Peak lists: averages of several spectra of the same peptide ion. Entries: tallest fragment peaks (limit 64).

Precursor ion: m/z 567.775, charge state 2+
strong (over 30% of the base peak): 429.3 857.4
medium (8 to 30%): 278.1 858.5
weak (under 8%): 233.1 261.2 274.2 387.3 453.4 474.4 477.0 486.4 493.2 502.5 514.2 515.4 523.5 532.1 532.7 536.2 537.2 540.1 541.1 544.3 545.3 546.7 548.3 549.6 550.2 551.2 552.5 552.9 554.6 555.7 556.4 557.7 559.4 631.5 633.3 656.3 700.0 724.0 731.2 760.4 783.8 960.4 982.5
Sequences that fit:
  YNPEEDLVR, very strong, 99%
Modified residues: none | Chemical formula: C49H75N13O18 | Share of listed intensity explained: 70% | Backbone bonds with an ion: 3 of 8 | Protein match: Small ribosomal subunit protein mS35 (rsm24, Q09705) | Location: 159-167 | Taxon: Schizosaccharomyces pombe
Ion assignments: [(502.5, "y4"), (631.5, "y5"), (857.4, "y7"), (429.3, "y7^2"), (278.1, "b2"), (261.2, "b2-NH3"), (858.5, "y7 isotope")]

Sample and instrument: The sample was taken from Schizosaccharomyces pombe. Tandem mass spectra were obtained by CID. Fragment m/z values are accurate only to about 0.5.